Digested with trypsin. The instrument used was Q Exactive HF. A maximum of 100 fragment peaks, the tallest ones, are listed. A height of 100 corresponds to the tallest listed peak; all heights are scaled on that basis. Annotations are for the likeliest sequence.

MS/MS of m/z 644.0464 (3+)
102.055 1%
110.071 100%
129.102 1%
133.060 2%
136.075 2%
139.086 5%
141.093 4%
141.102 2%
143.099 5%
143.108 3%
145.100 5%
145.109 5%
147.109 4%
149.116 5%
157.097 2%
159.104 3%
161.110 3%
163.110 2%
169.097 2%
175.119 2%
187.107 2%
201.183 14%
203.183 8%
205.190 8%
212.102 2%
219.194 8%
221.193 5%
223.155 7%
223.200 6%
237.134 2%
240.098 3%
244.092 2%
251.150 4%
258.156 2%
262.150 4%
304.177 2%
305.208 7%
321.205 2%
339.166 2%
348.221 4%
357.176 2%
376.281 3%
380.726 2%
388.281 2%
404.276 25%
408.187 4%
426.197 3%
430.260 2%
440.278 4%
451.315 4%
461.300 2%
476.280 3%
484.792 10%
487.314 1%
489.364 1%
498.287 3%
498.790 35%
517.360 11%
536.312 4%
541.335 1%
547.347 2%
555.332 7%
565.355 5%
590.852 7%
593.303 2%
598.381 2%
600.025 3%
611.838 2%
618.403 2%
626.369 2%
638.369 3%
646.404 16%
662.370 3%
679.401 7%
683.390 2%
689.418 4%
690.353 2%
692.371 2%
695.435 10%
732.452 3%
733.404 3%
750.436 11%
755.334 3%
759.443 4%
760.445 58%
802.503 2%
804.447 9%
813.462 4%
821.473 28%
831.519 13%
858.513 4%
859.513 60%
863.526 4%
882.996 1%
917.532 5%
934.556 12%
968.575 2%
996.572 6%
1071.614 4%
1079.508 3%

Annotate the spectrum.
m/z 133.060: y1 +N
m/z 565.355: y2 +K[+304.2054]
m/z 679.401: y3 +N
m/z 750.436: y4 +A
m/z 821.473: y5 +A
m/z 934.556: y6 +I
m/z 1071.614: y7 +H
m/z 536.312: y7++
m/z 404.276: b1 +[+304.2054]-V
m/z 517.360: b2 +L
m/z 646.404: b3 +E
m/z 760.445: b4 +N
m/z 859.513: b5 +V
m/z 996.572: b6 +H
m/z 498.790: b6++
m/z 555.332: b7++ +I
m/z 590.852: b8++ +A
m/z 626.369: b9++ +A
m/z 683.390: b10++ +N
m/z 547.347: y2-H2O
m/z 662.370: y3-NH3
m/z 733.404: y4-NH3
m/z 804.447: y5-NH3
m/z 917.532: y6-NH3
m/z 376.281: a1
m/z 489.364: a2
m/z 618.403: a3
m/z 732.452: a4
m/z 831.519: a5
m/z 968.575: a6
m/z 638.369: precursor-NH3+++
m/z 223.155: int(HI-CO)
m/z 237.134: int(VH)
m/z 244.092: int(EN)
m/z 251.150: int(HI)
m/z 339.166: int(LEN-H2O)
m/z 357.176: int(LEN)
m/z 689.418: int(AANK[+304.2054])
m/z 102.055: imm. E
m/z 110.071: imm. H
m/z 305.208: whole tag

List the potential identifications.
[+304.2054]-VLENVHIAANK[+304.2054]N
Certainty: 0.99